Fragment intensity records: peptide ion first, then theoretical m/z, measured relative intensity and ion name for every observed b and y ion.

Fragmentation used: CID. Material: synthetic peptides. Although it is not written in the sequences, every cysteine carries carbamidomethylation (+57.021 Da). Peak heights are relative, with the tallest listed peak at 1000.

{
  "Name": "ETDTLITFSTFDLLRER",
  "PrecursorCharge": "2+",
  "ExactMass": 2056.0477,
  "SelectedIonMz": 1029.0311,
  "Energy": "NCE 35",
  "masses": [304.162, 346.124, 447.172, 460.263, 525.291, 560.256, 568.807, 573.347, 642.341, 673.340, 686.431, 692.865, 749.407, 774.388, 801.458, 805.949, 856.473, 877.454, 913.986, 921.456, 941.975, 948.526, 1008.488, 1049.574, 1109.536, 1136.606, 1256.604, 1283.674, 1371.631, 1384.722, 1484.716, 1497.806, 1597.800, 1610.890, 1711.938, 1753.901, 1826.965, 1882.943],
  "heights": [9, 3, 12, 10, 22, 24, 16, 9, 20, 15, 393, 76, 37, 26, 40, 32, 1000, 23, 95, 30, 7, 26, 170, 22, 14, 41, 17, 19, 45, 40, 13, 23, 4, 4, 1, 19, 2, 61],
  "ion": ["y2+", "b3+", "b4+", "y3+", "y8++", "b5+", "y9++", "y4+", "y10++", "b6+", "y5+", "y11++", "y12++", "b7+", "y6+", "y13++", "y14++", "b15++", "y15++", "b8+", "b16++", "y7+", "b9+", "y8+", "b10+", "y9+", "b11+", "y10+", "b12+", "y11+", "b13+", "y12+", "b14+", "y13+", "y14+", "b15+", "y15+", "b16+"]
}

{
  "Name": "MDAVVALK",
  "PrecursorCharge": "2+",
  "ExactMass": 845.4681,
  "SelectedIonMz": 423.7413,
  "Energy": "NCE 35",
  "masses": [147.113, 247.075, 260.197, 300.708, 318.112, 331.234, 417.180, 430.302, 516.249, 529.371, 587.286, 600.408, 700.370, 715.435],
  "heights": [33, 487, 32, 4, 186, 98, 82, 254, 35, 227, 90, 1000, 33, 802],
  "ion": ["y1+", "b2+", "y2+", "y6++", "b3+", "y3+", "b4+", "y4+", "b5+", "y5+", "b6+", "y6+", "b7+", "y7+"]
}

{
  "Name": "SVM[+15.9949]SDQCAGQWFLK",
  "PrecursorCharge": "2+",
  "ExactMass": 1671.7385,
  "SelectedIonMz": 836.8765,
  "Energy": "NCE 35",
  "masses": [260.197, 334.143, 407.265, 421.175, 425.235, 505.250, 536.202, 569.279, 593.345, 664.261, 670.309, 721.403, 743.826, 778.425, 793.361, 824.291, 849.462, 895.328, 952.350, 1009.492, 1080.408, 1137.551, 1252.578, 1266.488, 1339.610, 1413.556, 1486.645, 1526.640],
  "heights": [61, 61, 269, 17, 2, 1, 89, 8, 488, 76, 7, 101, 1000, 537, 45, 87, 294, 129, 44, 379, 228, 267, 113, 179, 317, 113, 28, 138],
  "ion": ["y2+", "b3+", "y3+", "b4+", "y7++", "y8++", "b5+", "y9++", "y4+", "b6+", "y11++", "y5+", "y12++", "y6+", "y13++", "b7+", "y7+", "b8+", "b9+", "y8+", "b10+", "y9+", "y10+", "b11+", "y11+", "b12+", "y12+", "b13+"]
}

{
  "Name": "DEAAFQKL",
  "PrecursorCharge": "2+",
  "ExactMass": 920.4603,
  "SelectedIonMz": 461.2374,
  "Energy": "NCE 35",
  "masses": [132.102, 245.077, 260.197, 268.166, 303.684, 316.114, 339.203, 387.151, 388.255, 395.690, 534.219, 535.324, 606.361, 662.278, 677.398, 790.373, 806.441],
  "heights": [18, 710, 218, 2, 2, 497, 26, 537, 249, 294, 163, 795, 585, 245, 1000, 325, 1],
  "ion": ["y1+", "b2+", "y2+", "y4++", "y5++", "b3+", "y6++", "b4+", "y3+", "b7++", "b5+", "y4+", "y5+", "b6+", "y6+", "b7+", "y7+"]
}

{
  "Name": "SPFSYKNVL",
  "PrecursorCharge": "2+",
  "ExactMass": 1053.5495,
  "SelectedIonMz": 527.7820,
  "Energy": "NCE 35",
  "masses": [185.092, 231.170, 237.158, 318.689, 332.160, 345.213, 362.205, 412.701, 419.193, 435.740, 462.235, 473.308, 484.266, 582.256, 636.372, 710.351, 723.404, 824.394, 870.472, 923.462, 967.525],
  "heights": [111, 60, 1, 2, 209, 16, 7, 58, 191, 400, 1000, 145, 363, 130, 348, 179, 527, 262, 337, 761, 3],
  "ion": ["b2+", "y2+", "y4++", "y5++", "b3+", "y3+", "y6++", "b7++", "b4+", "y7++", "b8++", "y4+", "y8++", "b5+", "y5+", "b6+", "y6+", "b7+", "y7+", "b8+", "y8+"]
}

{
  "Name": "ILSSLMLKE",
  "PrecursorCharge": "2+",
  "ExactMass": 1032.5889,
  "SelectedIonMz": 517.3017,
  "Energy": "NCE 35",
  "masses": [148.060, 227.175, 276.155, 314.207, 317.186, 389.239, 401.239, 404.218, 443.775, 460.760, 520.280, 645.364, 720.396, 758.448, 807.428, 886.543, 920.512],
  "heights": [94, 244, 113, 39, 7, 94, 40, 46, 1000, 61, 4, 98, 68, 245, 653, 580, 41],
  "ion": ["y1+", "b2+", "y2+", "b3+", "y5++", "y3+", "b4+", "y7++", "b8++", "y8++", "y4+", "b6+", "y6+", "b7+", "y7+", "b8+", "y8+"]
}

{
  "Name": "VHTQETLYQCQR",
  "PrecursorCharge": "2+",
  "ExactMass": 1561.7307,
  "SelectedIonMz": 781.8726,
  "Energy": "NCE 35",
  "masses": [237.135, 303.178, 338.182, 405.211, 463.208, 466.241, 484.735, 549.256, 550.772, 591.267, 595.283, 613.285, 663.809, 694.817, 696.331, 732.338, 754.330, 809.415, 867.414, 968.462, 972.479, 1097.504, 1100.537, 1225.563, 1260.568, 1326.611, 1388.626],
  "heights": [269, 41, 88, 6, 218, 53, 2, 6, 9, 276, 158, 3, 29, 9, 87, 387, 527, 189, 190, 437, 249, 232, 166, 490, 50, 1000, 46],
  "ion": ["b2+", "y2+", "b3+", "b7++", "y3+", "b4+", "y7++", "y8++", "b9++", "y4+", "b5+", "y9++", "y10++", "b11++", "b6+", "y11++", "y5+", "b7+", "y6+", "y7+", "b8+", "y8+", "b9+", "y9+", "b10+", "y10+", "b11+"]
}

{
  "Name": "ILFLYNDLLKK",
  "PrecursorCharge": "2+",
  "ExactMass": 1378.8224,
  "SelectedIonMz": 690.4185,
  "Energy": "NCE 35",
  "masses": [227.175, 275.208, 374.244, 388.292, 447.258, 487.328, 501.376, 503.800, 577.334, 616.403, 617.366, 633.876, 650.391, 730.446, 764.434, 879.461, 893.509, 992.545, 1006.593, 1105.629, 1153.662, 1233.724, 1266.746],
  "heights": [109, 34, 208, 26, 18, 33, 96, 60, 1000, 65, 16, 275, 30, 175, 12, 60, 551, 38, 299, 50, 400, 16, 8],
  "ion": ["b2+", "y2+", "b3+", "y3+", "y7++", "b4+", "y4+", "y8++", "y9++", "y5+", "b10++", "y10++", "b5+", "y6+", "b6+", "b7+", "y7+", "b8+", "y8+", "b9+", "y9+", "b10+", "y10+"]
}